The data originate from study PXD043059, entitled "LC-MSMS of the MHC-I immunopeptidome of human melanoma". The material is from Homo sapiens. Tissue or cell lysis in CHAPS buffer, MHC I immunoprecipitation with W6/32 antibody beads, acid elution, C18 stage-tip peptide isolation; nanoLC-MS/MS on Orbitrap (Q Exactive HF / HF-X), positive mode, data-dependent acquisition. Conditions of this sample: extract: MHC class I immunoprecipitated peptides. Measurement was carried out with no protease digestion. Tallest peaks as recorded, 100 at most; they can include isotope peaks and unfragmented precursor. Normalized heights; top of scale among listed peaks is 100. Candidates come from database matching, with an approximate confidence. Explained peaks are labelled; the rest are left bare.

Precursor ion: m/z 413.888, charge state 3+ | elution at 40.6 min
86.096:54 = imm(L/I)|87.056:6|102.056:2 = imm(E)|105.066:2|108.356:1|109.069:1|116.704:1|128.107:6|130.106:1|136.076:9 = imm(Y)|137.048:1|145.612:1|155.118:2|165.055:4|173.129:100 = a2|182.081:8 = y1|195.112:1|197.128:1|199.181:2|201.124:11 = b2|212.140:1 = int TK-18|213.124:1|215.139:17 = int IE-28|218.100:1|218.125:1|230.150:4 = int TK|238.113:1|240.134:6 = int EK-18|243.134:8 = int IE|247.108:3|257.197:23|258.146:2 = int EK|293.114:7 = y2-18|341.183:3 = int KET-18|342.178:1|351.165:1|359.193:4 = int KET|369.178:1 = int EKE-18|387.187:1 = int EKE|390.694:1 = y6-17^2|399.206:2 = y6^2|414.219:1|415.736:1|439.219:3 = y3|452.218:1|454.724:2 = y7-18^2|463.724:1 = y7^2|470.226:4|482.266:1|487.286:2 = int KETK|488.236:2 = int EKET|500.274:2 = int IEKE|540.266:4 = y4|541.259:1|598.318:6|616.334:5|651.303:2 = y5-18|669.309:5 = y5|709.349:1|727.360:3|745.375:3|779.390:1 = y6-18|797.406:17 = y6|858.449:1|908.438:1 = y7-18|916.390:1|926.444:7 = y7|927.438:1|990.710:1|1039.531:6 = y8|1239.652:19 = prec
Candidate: SIIEKETKEY
ID confidence: 99%
Modified residues: none | Theoretical neutral mass: 1238.6394 Da | Bond coverage: 7 of 9 | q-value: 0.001 | Protein's organism: Homo sapiens | Neutral mass: 1238.642 Da | Order not fixed by the main ion series: S1-I2, K8-E9